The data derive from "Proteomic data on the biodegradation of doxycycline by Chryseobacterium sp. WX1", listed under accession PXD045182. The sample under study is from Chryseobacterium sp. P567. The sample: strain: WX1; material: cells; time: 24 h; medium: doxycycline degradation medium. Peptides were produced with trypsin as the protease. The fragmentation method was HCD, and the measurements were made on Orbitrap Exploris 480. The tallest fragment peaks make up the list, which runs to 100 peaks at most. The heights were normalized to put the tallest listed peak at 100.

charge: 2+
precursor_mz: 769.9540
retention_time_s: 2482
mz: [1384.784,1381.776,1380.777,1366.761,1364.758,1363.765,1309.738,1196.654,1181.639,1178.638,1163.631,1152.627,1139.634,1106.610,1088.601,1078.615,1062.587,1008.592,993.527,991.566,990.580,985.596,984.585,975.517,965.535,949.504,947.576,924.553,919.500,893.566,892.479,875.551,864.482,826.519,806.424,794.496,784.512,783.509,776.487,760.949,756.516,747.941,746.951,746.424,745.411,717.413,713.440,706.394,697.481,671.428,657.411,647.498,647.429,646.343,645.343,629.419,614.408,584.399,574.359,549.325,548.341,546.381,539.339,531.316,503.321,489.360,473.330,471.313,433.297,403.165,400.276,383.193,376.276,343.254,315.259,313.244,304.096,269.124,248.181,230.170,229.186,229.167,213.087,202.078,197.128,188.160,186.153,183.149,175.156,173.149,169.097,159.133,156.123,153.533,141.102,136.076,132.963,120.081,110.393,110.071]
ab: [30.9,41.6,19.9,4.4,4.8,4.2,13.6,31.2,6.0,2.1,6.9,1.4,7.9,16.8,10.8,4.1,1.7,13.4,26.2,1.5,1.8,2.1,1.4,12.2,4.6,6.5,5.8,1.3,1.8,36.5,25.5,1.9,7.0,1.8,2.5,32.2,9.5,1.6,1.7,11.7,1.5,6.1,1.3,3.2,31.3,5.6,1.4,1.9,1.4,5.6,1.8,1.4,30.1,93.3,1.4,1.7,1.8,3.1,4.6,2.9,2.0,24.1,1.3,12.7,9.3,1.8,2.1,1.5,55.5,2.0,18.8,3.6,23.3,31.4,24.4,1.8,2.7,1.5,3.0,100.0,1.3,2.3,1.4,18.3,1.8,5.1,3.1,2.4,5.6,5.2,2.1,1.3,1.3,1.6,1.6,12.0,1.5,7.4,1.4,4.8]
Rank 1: (tmt)-LGMDVFTIGK(tmt)
Confidence: low, 50%
Close rivals: (tmt)-LGMDVFTLGK(tmt), low, 50%
The I/L forms fit the peaks equally well.
Annotated peaks (first sequence): 120.08 imm F, 230.17 intact tag, 304.10 internal-GMD, 315.26 a1, 343.25 b1, 376.28 y1, 400.28 b2, 403.17 internal-GMDV, 433.30 y2, 503.32 a3, 531.32 b3, 546.38 y3, 629.42 y4-H2O, 646.34 b4, 647.43 y4, 717.41 a5, 745.41 b5, 760.95 p-H2O 2+, 776.49 y5-H2O, 794.50 y5, 864.48 a6, 875.55 y6-H2O, 892.48 b6, 893.57 y6, 965.54 a7, 975.52 b7-H2O, 990.58 y7-H2O, 991.57 y7-NH3, 993.53 b7, 1008.59 y7, 1078.62 a8, 1088.60 b8-H2O, 1106.61 b8, 1139.63 y8, 1163.63 b9, 1178.64 y9-H2O, 1196.65 y9